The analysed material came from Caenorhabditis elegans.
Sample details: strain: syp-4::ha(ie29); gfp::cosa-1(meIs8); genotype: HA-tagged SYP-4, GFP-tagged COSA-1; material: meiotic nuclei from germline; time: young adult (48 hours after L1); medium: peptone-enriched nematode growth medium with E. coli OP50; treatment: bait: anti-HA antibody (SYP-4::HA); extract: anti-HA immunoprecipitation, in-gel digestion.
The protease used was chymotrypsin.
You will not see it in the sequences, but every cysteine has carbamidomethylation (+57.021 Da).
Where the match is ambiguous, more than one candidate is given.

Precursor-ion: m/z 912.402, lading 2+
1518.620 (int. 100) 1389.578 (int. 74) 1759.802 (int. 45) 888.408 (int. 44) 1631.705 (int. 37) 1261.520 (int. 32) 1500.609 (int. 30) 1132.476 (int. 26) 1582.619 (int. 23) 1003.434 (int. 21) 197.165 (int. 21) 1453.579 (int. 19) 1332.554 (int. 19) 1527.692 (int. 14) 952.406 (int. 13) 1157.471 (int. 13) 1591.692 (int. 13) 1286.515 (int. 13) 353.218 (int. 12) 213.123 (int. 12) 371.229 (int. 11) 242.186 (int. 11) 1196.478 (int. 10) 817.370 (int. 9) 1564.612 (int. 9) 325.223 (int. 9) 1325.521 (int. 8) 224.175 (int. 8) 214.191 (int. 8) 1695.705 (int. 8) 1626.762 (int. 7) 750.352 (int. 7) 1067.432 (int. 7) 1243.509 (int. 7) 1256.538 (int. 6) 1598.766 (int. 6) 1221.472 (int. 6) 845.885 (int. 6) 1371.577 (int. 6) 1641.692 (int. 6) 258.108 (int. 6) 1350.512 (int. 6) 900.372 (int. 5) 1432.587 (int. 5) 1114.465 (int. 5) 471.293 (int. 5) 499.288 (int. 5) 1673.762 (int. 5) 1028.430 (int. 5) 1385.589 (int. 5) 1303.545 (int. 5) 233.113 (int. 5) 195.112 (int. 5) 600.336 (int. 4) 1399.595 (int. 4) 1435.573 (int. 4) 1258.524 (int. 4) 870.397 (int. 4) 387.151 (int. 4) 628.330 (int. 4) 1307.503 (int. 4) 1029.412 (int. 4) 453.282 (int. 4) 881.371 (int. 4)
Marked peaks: a2 = 214.19, b2-H2O = 224.18, y2 = 233.11, b2 = 242.19, internal EGA = 258.11, b3-H2O = 353.22, b3 = 371.23, internal EGAE = 387.15, a5 = 471.29, b5 = 499.29, a6 = 600.34, b6 = 628.33, y7-CH4SO = 817.37, b15 2+ = 845.89, y7 = 881.37, y8-CH4SO = 888.41, y8 = 952.41, y9-CH4SO = 1003.43, y9 = 1067.43, y10-CH4SO = 1132.48, y10 = 1196.48, y11-CH4SO = 1261.52, y11-H2O = 1307.50, y11 = 1325.52, y12-CH4SO = 1332.55, y13-CH4SO = 1389.58, y13-H2O = 1435.57, y13 = 1453.58, y14-CH4SO = 1518.62, b14-CH4SO = 1527.69, y14-H2O = 1564.61, y14 = 1582.62, b14 = 1591.69, b15-CH4SO = 1626.76, y15-CH4SO = 1631.71, y15 = 1695.71
Best hit: KIEGAEEDASRM(ox)EEVD (prob. 99%)
Modifications: oxidation on M12; Elemental formula: C72H118N20O33S; Matched intensity: 70%; Backbone bonds with an ion: 10 of 15; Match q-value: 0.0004; From protein: Heat shock protein 90 (hsp-90, Q18688); Protein positions: 687-702; Taxon: Caenorhabditis elegans; Measured neutral mass: 1822.789 Da; Specificity: one end was not made by the enzyme; Stretches of unproven order: G4-A5, S10-E14